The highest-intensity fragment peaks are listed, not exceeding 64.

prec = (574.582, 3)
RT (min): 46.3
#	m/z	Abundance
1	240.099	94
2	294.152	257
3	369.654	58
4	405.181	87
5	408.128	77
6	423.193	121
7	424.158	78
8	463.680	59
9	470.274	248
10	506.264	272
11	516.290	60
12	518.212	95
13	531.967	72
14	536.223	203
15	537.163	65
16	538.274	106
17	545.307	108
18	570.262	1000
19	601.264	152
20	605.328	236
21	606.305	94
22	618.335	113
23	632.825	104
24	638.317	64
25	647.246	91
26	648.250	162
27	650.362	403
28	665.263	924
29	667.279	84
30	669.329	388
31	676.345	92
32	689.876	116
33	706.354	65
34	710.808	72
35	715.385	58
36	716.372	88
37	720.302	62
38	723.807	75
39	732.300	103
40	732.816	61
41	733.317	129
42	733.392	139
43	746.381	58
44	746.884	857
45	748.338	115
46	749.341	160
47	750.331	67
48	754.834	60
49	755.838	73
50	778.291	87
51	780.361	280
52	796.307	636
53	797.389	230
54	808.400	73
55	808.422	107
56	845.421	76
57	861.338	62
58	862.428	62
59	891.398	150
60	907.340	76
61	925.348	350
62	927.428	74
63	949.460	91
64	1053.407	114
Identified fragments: [(570.262, "y4+"), (665.263, "b5+"), (796.307, "b6+"), (669.329, "y5+"), (925.348, "b7+"), (780.361, "y6-NH3+"), (506.264, "y4-CH4SO+"), (294.152, "y2+"), (605.328, "y5-CH4SO+"), (797.389, "y6+"), (536.223, "b4+"), (601.264, "b5-CH4SO+"), (733.392, "y6-CH4SO+"), (423.193, "y3+"), (1053.407, "b8+"), (518.212, "b4-H2O+"), (405.181, "y3-H2O+"), (778.291, "b6-H2O+"), (667.279, "y10++"), (424.158, "int(FEM[Oxidation])"), (408.128, "int(MEM[Oxidation])"), (907.340, "b7-H2O+"), (862.428, "y7-CH4SO+")]
Best hit: KMEM[Oxidation]EMEQVFEM[Oxidation]K (toss-up); else KM[Oxidation]EMEMEQVFEM[Oxidation]K (toss-up)
Protein: Septin-7 (SEPTIN7, Q16181); Location: 352-364; Measured neutral mass: 1720.724 Da

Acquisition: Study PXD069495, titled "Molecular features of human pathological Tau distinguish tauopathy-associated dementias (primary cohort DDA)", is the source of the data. This one is from Homo sapiens. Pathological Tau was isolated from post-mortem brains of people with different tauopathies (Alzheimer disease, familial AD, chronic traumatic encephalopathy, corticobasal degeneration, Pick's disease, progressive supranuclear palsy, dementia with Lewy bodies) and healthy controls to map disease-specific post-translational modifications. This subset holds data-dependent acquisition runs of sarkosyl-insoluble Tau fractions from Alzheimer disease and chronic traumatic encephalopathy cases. Recorded for this sample: material: cerebral cortex; clinical group: chronic traumatic encephalopathy; extract: sarkosyl-insoluble fraction. Protease for the digest: trypsin. The measurements were made on timsTOF Pro.